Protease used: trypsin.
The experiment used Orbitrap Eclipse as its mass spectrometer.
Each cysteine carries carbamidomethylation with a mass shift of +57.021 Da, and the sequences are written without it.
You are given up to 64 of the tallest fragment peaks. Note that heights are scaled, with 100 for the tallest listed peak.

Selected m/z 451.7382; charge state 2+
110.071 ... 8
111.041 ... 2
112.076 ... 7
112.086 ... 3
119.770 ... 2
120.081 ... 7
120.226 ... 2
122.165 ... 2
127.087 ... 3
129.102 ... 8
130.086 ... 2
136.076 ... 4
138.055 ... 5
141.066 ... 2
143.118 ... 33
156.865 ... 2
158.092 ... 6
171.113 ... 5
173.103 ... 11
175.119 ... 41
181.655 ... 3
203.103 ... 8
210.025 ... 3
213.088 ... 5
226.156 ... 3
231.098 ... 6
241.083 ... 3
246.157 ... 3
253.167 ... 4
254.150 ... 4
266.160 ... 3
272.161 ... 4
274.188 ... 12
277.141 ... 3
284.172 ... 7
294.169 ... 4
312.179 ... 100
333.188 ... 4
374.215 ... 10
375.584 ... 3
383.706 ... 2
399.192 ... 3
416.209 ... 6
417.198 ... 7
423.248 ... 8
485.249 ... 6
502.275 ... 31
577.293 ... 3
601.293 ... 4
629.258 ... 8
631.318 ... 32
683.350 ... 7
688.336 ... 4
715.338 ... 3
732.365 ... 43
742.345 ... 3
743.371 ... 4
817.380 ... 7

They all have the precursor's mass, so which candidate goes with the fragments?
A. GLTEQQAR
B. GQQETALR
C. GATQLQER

Choice A, GLTEQQAR.

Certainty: secure
Explained peaks: 732.365 y6, 175.119 y1, 143.118 a2, 631.318 y5, 502.275 y4, 374.215 y3, 203.103 int TE-CO, 485.249 y4-NH3, 158.092 y1-NH3, 231.098 int TE, 171.113 b2, 213.088 int TE-H2O, 254.150 b3-H2O, 272.161 b3, 112.086 immonium R-NH3, 715.338 y6-NH3, 246.157 y2